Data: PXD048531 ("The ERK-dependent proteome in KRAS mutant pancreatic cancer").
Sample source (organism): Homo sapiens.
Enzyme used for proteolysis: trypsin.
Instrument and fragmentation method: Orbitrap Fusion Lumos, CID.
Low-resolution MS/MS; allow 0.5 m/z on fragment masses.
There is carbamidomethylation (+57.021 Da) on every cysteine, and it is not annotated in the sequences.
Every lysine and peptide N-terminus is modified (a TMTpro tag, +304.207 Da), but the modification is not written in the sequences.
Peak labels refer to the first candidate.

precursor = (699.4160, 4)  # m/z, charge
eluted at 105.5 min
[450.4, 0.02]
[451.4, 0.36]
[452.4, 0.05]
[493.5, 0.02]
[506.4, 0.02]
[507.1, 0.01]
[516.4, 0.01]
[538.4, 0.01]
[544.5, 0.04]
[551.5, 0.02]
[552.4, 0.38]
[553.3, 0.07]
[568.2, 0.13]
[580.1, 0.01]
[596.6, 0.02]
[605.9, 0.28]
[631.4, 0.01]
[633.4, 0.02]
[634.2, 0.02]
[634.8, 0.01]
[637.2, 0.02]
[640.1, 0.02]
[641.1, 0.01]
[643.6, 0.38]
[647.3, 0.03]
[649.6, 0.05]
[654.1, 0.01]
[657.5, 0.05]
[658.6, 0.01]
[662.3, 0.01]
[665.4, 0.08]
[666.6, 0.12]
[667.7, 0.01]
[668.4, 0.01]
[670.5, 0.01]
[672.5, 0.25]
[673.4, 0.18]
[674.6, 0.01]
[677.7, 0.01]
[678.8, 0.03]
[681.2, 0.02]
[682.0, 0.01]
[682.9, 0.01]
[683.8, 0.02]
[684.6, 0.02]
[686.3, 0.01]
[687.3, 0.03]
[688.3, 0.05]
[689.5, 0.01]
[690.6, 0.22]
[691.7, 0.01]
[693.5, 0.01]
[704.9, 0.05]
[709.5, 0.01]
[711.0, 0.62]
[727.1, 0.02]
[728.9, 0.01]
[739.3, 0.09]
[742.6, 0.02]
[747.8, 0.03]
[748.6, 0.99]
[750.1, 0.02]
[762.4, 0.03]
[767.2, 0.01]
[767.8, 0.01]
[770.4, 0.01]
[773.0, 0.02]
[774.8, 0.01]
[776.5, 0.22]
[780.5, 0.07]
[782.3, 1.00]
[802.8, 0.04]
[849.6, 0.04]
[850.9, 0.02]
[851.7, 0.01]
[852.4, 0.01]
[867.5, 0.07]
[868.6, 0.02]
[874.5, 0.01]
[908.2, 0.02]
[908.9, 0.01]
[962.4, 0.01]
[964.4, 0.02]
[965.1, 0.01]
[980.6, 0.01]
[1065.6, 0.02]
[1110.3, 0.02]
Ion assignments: y1 +K = 451.4, y2 +T = 552.4, y3 +L = 665.4, y4 +D = 780.5, y5 +S = 867.5, b12^3 = 605.9, b13^3 +L = 643.6, b14^3 +S = 672.5, b15^3 +D = 711.0, b16^3 +L = 748.6, b17^3 +T = 782.3, y5-18 = 849.6, b11^3 or b6^2 = 568.2, b17-18^3 or b17-17^3 = 776.5, y1 iso1 = 452.4, y2 iso1 = 553.3, y5 iso1 = 868.6
Sequences that fit:
1. KNGGLGHMNIALLSDLTK (near certain, 99%)
Mods: only the fixed ones | Formula: C105[13C]21H215N27[15N]6O34S | Theoretical neutral mass: 2793.6357 Da | Precursor mass error: -0.3 ppm | Matched intensity: 73% | Backbone bonds with an ion: 6 of 17 | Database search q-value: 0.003 | Protein match: Thioredoxin-dependent peroxide reductase, mitochondrial (PRDX3, P30048) | Precursor neutral mass: 2793.635 Da | Order taken from the database: K1-L12